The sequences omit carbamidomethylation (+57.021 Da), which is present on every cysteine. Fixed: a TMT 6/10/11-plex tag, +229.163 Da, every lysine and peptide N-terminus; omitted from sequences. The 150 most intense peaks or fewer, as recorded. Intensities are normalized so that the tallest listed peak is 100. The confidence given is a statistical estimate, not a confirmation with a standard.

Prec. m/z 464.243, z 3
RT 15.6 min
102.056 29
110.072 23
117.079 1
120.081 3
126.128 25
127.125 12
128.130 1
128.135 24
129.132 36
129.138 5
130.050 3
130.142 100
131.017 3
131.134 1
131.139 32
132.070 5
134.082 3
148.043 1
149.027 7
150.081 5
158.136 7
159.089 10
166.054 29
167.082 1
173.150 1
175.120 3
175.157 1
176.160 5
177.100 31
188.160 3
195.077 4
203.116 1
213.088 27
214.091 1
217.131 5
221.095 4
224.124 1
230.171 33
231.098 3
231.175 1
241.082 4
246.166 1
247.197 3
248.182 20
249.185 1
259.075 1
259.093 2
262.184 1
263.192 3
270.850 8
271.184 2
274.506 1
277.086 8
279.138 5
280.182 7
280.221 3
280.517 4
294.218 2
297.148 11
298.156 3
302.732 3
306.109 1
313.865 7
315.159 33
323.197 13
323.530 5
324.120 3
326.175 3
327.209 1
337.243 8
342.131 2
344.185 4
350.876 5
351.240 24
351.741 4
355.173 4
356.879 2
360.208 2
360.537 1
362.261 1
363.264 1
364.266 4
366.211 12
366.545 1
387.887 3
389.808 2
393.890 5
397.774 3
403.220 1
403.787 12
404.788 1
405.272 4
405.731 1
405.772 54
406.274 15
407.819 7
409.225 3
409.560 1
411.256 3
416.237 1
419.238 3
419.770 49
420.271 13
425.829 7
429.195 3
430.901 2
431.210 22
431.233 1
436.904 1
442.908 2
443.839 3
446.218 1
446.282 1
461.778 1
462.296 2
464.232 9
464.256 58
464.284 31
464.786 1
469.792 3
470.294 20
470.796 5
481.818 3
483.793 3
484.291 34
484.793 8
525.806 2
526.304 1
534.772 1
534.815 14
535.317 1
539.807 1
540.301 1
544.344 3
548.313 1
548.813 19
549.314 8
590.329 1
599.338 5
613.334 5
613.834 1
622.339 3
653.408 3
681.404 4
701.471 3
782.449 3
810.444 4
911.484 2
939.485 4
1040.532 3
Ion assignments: 166.054 y1, 294.218 b1^2, 701.471 b2, 351.240 b2^2, 419.770 b3^2, 484.291 b4^2, 548.813 b5^2, 613.334 b6^2, 148.043 y1-H2O, 231.098 y2-CH4SO, 277.086 y2-H2O, 411.256 b3-NH3^2, 539.807 b5-H2O^2, 540.301 b5-NH3^2, 442.908 p-CH4SO^3, 102.056 immonium E, 110.072 immonium H, 230.171 tag ion, 126.128 tag reporter, 127.125 tag reporter, 128.130 tag reporter, 128.135 tag reporter, 129.132 tag reporter, 129.138 tag reporter, 130.142 tag reporter, 131.134 tag reporter, 131.139 tag reporter, 231.175 tag ion isotope, 351.741 b2^2 isotope, 420.271 b3^2 isotope, 484.793 b4^2 isotope, 549.314 b5^2 isotope, 613.834 b6^2 isotope
Proposed peptide: KNHEEEM(+15.99)
Match probability: 98%
Molecular formula: C52[13C]8H97N13[15N]2O20S
Calculated mass: 1389.6964 Da
Matched intensity: 44%
Cleavages seen: 6 of 6
Order taken from the database: none

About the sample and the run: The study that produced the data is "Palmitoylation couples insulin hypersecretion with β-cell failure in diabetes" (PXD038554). Species of origin: Mus musculus. Sample details: material: pancreatic islets; extract: acyl-RAC palmitoylated protein enrichment. Peptides were produced with trypsin as the protease. What were the spectra measured on? Q Exactive HF.